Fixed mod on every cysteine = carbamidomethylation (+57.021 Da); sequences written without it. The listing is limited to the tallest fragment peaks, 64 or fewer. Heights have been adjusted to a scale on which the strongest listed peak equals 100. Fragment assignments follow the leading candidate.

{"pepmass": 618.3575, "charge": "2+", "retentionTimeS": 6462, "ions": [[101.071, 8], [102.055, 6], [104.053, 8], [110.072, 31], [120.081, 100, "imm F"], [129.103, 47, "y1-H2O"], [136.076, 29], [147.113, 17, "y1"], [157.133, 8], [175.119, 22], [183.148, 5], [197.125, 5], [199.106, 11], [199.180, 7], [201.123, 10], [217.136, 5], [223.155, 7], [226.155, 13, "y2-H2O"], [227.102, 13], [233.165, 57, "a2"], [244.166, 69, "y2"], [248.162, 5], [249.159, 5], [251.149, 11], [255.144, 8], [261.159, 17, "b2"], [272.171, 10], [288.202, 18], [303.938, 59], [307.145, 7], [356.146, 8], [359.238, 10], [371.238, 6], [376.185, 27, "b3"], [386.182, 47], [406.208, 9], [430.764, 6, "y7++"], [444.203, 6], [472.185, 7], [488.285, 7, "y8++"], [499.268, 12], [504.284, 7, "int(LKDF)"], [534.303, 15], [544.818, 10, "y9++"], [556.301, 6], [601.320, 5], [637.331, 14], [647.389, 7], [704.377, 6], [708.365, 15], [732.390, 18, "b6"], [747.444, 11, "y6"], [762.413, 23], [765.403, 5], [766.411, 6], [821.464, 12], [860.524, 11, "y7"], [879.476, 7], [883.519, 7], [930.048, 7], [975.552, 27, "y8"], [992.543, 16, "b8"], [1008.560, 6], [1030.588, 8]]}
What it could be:
- FLDLKDFLPK, 99%
Modified residues: none; Molecular formula: C61H94N12O15; Calculated mass: 1234.6962 Da; Explained intensity: 45%; Bonds covered: 7 of 9; Source protein: Talin-1 (Tln1, P26039); Precursor neutral mass: 1234.700 Da; Termini: one end was not made by the enzyme; Order not shown by the fragments: K5-D6, F7-L8

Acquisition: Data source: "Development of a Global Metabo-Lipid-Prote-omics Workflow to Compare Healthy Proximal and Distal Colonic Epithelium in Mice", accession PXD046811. The sample was sourced from Mus musculus. Sample details: genotype: wild type; health: healthy. The digesting enzyme was trypsin. MS instrument: Q Exactive HF-X | fragmentation: HCD.